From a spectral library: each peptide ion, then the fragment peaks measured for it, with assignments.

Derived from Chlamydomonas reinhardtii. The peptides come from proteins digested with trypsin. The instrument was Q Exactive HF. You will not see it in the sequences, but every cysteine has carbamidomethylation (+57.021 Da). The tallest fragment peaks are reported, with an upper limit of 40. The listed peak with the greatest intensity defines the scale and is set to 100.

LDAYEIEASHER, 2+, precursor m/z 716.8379
(110.0715 6) (Imm-H)
(120.0815 2)
(129.0659 2)
(129.1024 9)
(130.0865 4)
(136.0757 8) (Imm-Y)
(143.0805 2)
(147.1133 6)
(155.0822 2)
(159.0916 2)
(175.1189 12) (y1)
(183.5649 2)
(185.1645 2)
(199.1068 3)
(201.1222 4) (a2)
(201.1356 1)
(204.1340 5)
(207.1138 4)
(210.0250 3)
(226.1187 8)
(229.8014 3)
(240.1336 3)
(242.1483 3)
(275.1717 4)
(293.1106 5) (int YE)
(300.1559 11) (b3)
(383.6168 6)
(457.2279 12)
(471.2878 9)
(528.2425 11)
(541.9557 12)
(567.8378 18)
(599.2946 17) (y5)
(675.3400 27)
(728.3316 31) (y6)
(841.4113 100) (y7)
(917.4213 24)
(958.3051 26)
(970.4614 90) (y8)
(1119.5516 40)
Probability: 0.99

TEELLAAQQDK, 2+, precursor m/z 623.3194
(136.0755 9)
(147.1128 9) (y1)
(175.1191 18)
(203.1024 18) (a2)
(231.0976 22) (b2)
(257.1971 19)
(309.1913 8)
(360.1402 37) (b3)
(373.1720 8) (y3-NH3)
(390.2016 8) (y3)
(471.2639 7)
(473.2264 13) (b4)
(500.2400 20) (y4-H2O)
(501.2370 9) (y4-NH3)
(514.5512 7)
(559.3111 8)
(562.7863 11)
(589.2982 54) (y5)
(592.3041 34)
(602.3193 14)
(616.3060 31)
(643.3086 12) (y6-NH3)
(656.3357 15)
(660.3348 100) (y6)
(718.3848 12)
(732.3697 16)
(773.4117 97) (y7)
(785.3972 22)
(787.4097 58)
(819.4339 54)
(856.4072 22)
(873.4619 23)
(886.4940 34) (y8)
(891.4747 46)
(894.5027 18)
(934.4559 40)
(1015.5280 53) (y9)
(1017.5209 60)
(1031.5089 67)
(1245.6403 93) (p)
Probability: 0.99

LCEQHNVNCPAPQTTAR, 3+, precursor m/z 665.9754
(129.1027 1)
(175.1188 1) (y1)
(195.0875 2)
(210.2097 2)
(257.0936 1)
(265.0788 2)
(274.1219 2) (b2)
(303.5316 2)
(329.1726 2)
(337.1846 9) (y6²⁺)
(358.1549 2)
(359.0290 16)
(423.7413 3)
(448.2541 3) (y4)
(498.7249 5)
(578.2419 6) (b9²⁺)
(588.7798 5)
(629.3408 6)
(654.6012 6)
(673.2776 1)
(673.3640 100) (y6)
(676.3406 1)
(690.3578 9)
(782.3302 8) (b6)
(841.4504 78) (y8)
(881.3839 15) (b7)
(995.4341 27) (b8)
Probability: 0.99